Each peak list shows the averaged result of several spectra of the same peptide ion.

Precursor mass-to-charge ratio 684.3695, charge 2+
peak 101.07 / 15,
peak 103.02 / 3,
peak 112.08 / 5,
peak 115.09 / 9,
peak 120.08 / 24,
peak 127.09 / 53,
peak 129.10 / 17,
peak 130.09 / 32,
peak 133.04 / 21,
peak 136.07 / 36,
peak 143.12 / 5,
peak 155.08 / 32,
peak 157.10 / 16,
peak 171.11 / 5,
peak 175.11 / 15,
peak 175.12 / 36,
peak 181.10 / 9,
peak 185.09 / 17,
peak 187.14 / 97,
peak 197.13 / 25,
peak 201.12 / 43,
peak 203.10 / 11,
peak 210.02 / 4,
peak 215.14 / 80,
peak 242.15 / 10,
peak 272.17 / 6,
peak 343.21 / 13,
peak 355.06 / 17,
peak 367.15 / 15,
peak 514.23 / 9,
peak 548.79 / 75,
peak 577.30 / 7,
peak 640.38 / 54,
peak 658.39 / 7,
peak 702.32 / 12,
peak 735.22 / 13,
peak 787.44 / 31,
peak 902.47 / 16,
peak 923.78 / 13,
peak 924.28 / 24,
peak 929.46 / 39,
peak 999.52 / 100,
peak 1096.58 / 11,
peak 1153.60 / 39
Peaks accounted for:
y1 +R 175.12
y2 +P 272.17
y6 640.38
y7 +F 787.44
y8 +D 902.47
y9 +P 999.52
y10(2+) +P 548.79
y11 +G 1153.60
y11(2+) 577.30
b2 +TL 215.14
b11 1096.58
b2-18 197.13
a2 187.14
GP-28 internal 127.09
LG-28 internal 143.12
GP internal 155.08
PS-28 internal 157.10
LG internal 171.11
PS internal 185.09
SL internal 201.12
GPPD internal 367.15
imm. F 120.08
Leading candidate: TLGPPDFPSLAPR
Confidence in the match: 99%
Modified residues: none
Chemical formula: C63H98N16O18
Theoretical neutral mass: 1366.7245 Da
Species: Homo sapiens

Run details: The origin of the sample is Homo sapiens. Method used for fragmentation: HCD.